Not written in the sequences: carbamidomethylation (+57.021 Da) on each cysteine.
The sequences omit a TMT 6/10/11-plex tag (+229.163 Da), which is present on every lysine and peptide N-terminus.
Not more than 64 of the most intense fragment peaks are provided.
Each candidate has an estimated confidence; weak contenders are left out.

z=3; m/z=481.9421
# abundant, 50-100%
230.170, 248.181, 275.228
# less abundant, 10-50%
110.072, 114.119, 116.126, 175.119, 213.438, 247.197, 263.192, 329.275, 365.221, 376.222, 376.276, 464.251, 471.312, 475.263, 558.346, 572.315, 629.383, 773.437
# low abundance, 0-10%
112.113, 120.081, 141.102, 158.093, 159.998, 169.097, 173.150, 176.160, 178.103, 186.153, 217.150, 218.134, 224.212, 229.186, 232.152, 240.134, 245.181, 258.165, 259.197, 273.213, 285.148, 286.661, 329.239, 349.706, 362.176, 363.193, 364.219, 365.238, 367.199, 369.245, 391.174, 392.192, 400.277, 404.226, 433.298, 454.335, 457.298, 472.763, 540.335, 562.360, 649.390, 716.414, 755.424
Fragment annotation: 175.119 (y1 +R); 404.226 (y4 +AAS); 475.263 (y5 +A); 572.315 (y6 +P); 286.661 (y6^2); 329.239 (b1 +V); 400.277 (b2 +A); 471.312 (b3 +A); 558.346 (b4 +S); 629.383 (b5 +A); 716.414 (b6 +S); 773.437 (b7 +G); 158.093 (y1-NH3); 540.335 (b4-H2O); 755.424 (b7-H2O); 240.134 (int(PAA)); 230.170 (cleaved tag)
Sequence: VAASASGVPAAASR
Estimated confidence: confident, 99%
Modified residues: only the fixed ones
Chemical formula: C58[13C]4H107N18[15N]O20
Calculated mass: 1442.8044 Da
Matched intensity: 32%
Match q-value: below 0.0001
Neutral mass: 1442.804 Da
Stretches of unproven order: A11-S13

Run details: The sample under study is from Synechococcus elongatus PCC 7942 = FACHB-805. Sample conditions: strain: PCC 7942; method: TMT labelling, nanoLC-MS/MS Q Exactive HF-X, HCD DDA; mixed conditions: uninduced, 2 h induced, 4 h induced degron system (3 replicates each). For digestion, trypsin was used.